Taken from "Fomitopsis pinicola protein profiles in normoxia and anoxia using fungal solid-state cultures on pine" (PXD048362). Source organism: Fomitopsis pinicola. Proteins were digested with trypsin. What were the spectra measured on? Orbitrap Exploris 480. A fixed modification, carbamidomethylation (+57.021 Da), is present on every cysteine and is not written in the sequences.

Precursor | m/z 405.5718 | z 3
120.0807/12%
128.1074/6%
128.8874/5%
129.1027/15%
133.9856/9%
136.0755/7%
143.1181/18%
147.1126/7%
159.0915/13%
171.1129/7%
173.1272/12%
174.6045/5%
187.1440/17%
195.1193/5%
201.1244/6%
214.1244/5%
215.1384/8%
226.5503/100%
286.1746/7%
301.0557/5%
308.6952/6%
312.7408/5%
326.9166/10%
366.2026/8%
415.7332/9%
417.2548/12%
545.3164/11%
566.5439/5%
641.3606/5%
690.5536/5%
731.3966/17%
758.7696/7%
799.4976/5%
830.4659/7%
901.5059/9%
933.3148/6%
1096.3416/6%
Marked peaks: 129.1027 y1-H2O; 147.1126 y1; 159.0915 W immonium; 173.1272 a2; 201.1244 b2; 286.1746 internal-TLA; 366.2026 y6^2; 415.7332 y7^2; 417.2548 y4; 545.3164 y5; 731.3966 y6; 830.4659 y7; 901.5059 y8
Shortlist:
- VTLAVWQGGRK 99%
Formula: C55H91N17O14; Calculated mass: 1213.6931 Da; Precursor error: +0.4 ppm; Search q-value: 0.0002; Precursor neutral mass: 1213.694 Da; Order not shown by the fragments: V1-T2, G8-R10